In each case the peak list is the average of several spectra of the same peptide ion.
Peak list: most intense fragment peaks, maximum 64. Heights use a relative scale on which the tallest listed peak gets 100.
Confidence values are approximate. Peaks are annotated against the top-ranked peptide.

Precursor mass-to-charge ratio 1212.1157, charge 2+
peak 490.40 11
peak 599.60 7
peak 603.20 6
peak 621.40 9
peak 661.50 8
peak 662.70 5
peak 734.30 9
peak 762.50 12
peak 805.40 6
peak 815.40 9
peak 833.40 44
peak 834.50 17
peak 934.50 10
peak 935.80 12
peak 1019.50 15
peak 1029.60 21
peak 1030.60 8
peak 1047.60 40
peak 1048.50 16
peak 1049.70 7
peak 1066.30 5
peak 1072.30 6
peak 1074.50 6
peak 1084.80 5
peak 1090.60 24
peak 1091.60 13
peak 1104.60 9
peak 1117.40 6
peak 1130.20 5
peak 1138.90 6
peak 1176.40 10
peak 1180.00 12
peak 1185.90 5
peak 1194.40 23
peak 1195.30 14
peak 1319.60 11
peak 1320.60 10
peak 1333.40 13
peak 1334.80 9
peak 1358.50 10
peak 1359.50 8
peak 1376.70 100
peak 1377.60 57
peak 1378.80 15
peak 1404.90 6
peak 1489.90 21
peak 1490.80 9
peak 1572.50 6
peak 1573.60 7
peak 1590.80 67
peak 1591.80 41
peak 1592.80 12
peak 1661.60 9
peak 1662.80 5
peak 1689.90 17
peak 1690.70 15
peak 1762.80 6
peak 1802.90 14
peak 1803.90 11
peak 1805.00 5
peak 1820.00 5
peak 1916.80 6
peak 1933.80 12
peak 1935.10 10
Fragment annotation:
m/z 490.40: y4
m/z 661.50: y6
m/z 762.50: y7
m/z 1019.50: y9
m/z 1090.60: y10
m/z 1319.60: y12
m/z 1376.70: y13
m/z 1489.90: y14
m/z 1590.80: y15
m/z 1689.90: y16
m/z 1074.50: y20++
m/z 621.40: b5
m/z 734.30: b6
m/z 934.50: b8
m/z 1047.60: b9
m/z 1104.60: b10
m/z 1404.90: b13
m/z 1762.80: b16
m/z 1820.00: b17
m/z 1933.80: b18
m/z 603.20: b5-H2O
m/z 815.40: b7-H2O
m/z 1029.60: b9-H2O
m/z 1916.80: b18-NH3
m/z 805.40: a7
m/z 833.40: y8 or b7
m/z 1802.90: y17 or b17-NH3
m/z 1048.50: b9 13C
m/z 1091.60: y10 13C
m/z 1320.60: y12 13C
m/z 1377.60: y13 13C
m/z 1490.80: y14 13C
m/z 1591.80: y15 13C
Interpretation: FKETDLVTIGNDAWATGNPVFK 99%
Modifications: none
Calculated mass: 2422.2169 Da
Bond coverage: 13 of 21
From protein: D-alanyl-D-alanine carboxypeptidase DacA (dacA, P0AEB2)
Position in protein: 92-113
Taxon: Escherichia coli
Stretches of unproven order: F1-K2, E3-D5, N11-D12, W14-A15, P19-K22

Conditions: Species sampled: Escherichia coli. Which fragmentation method? CID. The fragment scans are low resolution (about ±0.5 m/z).